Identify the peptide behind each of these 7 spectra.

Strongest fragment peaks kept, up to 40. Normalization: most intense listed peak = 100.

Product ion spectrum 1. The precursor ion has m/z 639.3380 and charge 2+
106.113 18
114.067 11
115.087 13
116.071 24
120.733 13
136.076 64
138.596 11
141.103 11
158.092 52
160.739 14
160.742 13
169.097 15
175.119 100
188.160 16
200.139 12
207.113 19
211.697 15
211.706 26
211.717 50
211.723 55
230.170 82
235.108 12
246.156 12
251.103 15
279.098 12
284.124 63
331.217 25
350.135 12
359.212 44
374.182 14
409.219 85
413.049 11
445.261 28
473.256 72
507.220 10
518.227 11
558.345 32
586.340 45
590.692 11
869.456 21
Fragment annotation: 175.119 is y1; 409.219 is y3; 230.170 is intact tag; 473.256 is b2; 136.076 is imm Y; 284.124 is internal-PAD; 158.092 is y1-NH3; 586.340 is b3; 359.212 is b1; 558.345 is a3; 445.261 is a2; 331.217 is a1; 869.456 is b6; 207.113 is internal-YA-CO; 169.097 is internal-PA; 251.103 is internal-DY-CO; 279.098 is internal-DY; 246.156 is y2; 235.108 is internal-YA; 350.135 is internal-ADY; 141.103 is internal-PA-CO; 518.227 is internal-PADYA; 507.220 is y4-NH3
Best candidate: [+229.1629]-ENLPADYAR (prob. 99%)
Calculated mass: 1276.6615 Da

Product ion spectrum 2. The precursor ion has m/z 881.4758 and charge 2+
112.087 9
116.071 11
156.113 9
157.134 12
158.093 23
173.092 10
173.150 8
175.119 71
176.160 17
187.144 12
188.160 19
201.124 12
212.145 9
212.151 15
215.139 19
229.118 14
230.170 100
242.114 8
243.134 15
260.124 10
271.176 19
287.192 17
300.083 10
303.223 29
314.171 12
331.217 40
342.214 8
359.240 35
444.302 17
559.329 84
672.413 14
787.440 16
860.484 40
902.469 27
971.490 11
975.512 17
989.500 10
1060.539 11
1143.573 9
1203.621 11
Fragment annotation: 230.170 is intact tag; 559.329 is b3; 175.119 is y1; 331.217 is b1; 860.484 is y8; 359.240 is y3; 303.223 is a1; 902.469 is b6; 158.093 is y1-NH3; 271.176 is y2-NH3; 215.139 is internal-TL; 444.302 is b2; 975.512 is y9; 787.440 is b5; 243.134 is internal-LE; 672.413 is b4; 229.118 is internal-LD; 187.144 is internal-TL-CO; 201.124 is internal-LD-CO; 314.171 is internal-LEA; 1060.539 is b8; 1203.621 is y11; 971.490 is b7-H2O; 173.092 is internal-AT; 260.124 is internal-SAT; 989.500 is b7; 112.087 is imm R-NH3; 1143.573 is b9-H2O; 242.114 is internal-SAT-H2O; 342.214 is y3-NH3
Best candidate: [+229.1629]-TLDIDDSATLEALR (prob. 99%)
Calculated mass: 1760.9359 Da

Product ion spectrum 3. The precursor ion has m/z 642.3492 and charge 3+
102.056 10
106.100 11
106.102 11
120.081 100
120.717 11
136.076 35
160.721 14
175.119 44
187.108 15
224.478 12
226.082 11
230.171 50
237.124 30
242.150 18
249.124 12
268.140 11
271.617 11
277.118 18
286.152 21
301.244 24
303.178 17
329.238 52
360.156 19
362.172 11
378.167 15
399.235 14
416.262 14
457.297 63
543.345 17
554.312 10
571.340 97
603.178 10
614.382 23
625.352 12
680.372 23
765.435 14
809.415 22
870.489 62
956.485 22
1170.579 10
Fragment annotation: 120.081 is imm F; 571.340 is b3; 457.297 is b2; 870.489 is b6; 329.238 is b1; 230.171 is intact tag; 175.119 is y1; 136.076 is imm Y; 301.244 is a1; 680.372 is y5; 956.485 is y7; 809.415 is y6; 286.152 is y2-NH3; 360.156 is internal-FET-H2O; 277.118 is internal-FE; 242.150 is internal-LQ; 543.345 is a3; 303.178 is y2; 378.167 is internal-FET; 416.262 is y3; 399.235 is y3-NH3; 625.352 is b4-NH3; 249.124 is internal-FE-CO; 362.172 is internal-DVF; 1170.579 is y9; 102.056 is imm E; 554.312 is b3-NH3
Best candidate: [+229.1629]-VQNALDVFETYLQR (prob. 99%)
Calculated mass: 1924.0257 Da

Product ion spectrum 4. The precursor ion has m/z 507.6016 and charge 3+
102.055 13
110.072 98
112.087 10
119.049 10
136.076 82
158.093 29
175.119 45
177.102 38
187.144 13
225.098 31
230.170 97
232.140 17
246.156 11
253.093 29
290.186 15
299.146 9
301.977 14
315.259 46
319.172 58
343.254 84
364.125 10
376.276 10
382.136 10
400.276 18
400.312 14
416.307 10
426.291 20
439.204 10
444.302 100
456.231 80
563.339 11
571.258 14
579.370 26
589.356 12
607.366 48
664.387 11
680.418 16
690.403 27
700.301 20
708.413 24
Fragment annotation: 444.302 is b2; 110.072 is imm H; 230.170 is intact tag; 343.254 is b1; 136.076 is imm Y; 456.231 is y4; 319.172 is y3; 607.366 is b3; 315.259 is a1; 175.119 is y1; 225.098 is internal-HS; 253.093 is internal-DH; 158.093 is y1-NH3; 690.403 is b4-H2O; 579.370 is a3; 708.413 is b4; 700.301 is y6; 426.291 is b2-H2O; 232.140 is y2; 680.418 is a4; 571.258 is y5; 102.055 is imm E; 589.356 is b3-H2O; 364.125 is internal-EDH-H2O; 416.307 is a2; 112.087 is imm R-NH3; 439.204 is y4-NH3; 382.136 is internal-EDH
Best candidate: [+229.1629]-ITYTLEDHSGR (prob. 99%)
Calculated mass: 1519.7834 Da

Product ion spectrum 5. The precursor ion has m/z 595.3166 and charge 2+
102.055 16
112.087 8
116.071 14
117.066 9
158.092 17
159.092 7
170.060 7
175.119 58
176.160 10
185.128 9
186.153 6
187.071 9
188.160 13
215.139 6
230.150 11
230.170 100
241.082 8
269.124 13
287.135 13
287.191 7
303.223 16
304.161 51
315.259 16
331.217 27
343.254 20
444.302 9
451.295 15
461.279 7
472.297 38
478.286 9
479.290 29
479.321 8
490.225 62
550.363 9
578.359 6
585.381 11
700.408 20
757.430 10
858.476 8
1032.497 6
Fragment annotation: 230.170 is intact tag; 490.225 is y4; 175.119 is y1; 304.161 is y2; 472.297 is b2; 700.408 is b4; 343.254 is b1; 158.092 is y1-NH3; 102.055 is imm E; 315.259 is a1; 287.135 is y2-NH3; 585.381 is b3; 757.430 is b5; 444.302 is a2; 187.071 is internal-GE; 112.087 is imm R-NH3
Best candidate: [+229.1629]-LEIDGEER (prob. 99%)
Calculated mass: 1188.6189 Da

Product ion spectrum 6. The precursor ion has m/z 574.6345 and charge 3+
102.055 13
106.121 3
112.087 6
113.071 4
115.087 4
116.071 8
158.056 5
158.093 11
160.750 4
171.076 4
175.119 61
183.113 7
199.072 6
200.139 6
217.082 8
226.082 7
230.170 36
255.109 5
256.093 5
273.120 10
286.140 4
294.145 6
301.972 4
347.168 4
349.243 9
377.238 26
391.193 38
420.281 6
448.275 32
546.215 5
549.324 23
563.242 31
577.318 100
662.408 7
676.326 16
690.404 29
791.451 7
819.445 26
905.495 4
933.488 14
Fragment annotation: 577.318 is b3; 175.119 is y1; 391.193 is y3; 230.170 is intact tag; 448.275 is b2; 563.242 is y5; 690.404 is b4; 377.238 is b1; 819.445 is b5; 549.324 is a3; 676.326 is y6; 933.488 is b6; 102.055 is imm E; 158.093 is y1-NH3; 273.120 is y2-NH3; 349.243 is a1; 217.082 is internal-DT; 791.451 is a5; 662.408 is a4; 199.072 is internal-DT-H2O; 112.087 is imm R-NH3; 420.281 is a2; 546.215 is y5-NH3; 905.495 is a6; 286.140 is internal-LGD
Best candidate: [+229.1629]-FAELENLLGDTDR (prob. 99%)
Calculated mass: 1720.8835 Da

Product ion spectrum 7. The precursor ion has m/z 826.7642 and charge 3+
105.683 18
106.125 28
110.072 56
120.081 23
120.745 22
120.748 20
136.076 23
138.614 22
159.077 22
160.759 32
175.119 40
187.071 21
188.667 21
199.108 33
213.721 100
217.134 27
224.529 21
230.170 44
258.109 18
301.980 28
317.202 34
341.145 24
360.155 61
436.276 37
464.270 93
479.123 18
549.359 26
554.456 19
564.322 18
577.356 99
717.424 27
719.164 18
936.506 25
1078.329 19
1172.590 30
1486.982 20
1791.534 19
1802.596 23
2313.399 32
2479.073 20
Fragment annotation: 577.356 is b3; 464.270 is b2; 360.155 is internal-PFD; 230.170 is intact tag; 175.119 is y1; 436.276 is a2; 317.202 is b1; 1172.590 is y11; 717.424 is y7; 549.359 is a3; 936.506 is b6; 341.145 is internal-PEN; 120.081 is imm F; 258.109 is internal-DAA
Best candidate: [+229.1629]-SFLPFDAADIPENDVSLVSGR (prob. 90%)
Calculated mass: 2477.2641 Da

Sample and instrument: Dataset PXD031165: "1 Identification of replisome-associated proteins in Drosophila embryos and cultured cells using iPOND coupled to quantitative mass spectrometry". Derived from Drosophila melanogaster. Sample conditions: material: whole embryos; time: 3-5 h after egg laying (post-MZT); extract: iPOND streptavidin pull-down of EdU-labelled nascent chromatin; multiplexed conditions: EdU pulse and thymidine chase replicates. Peptides were generated by digestion with trypsin. Frag. method: HCD.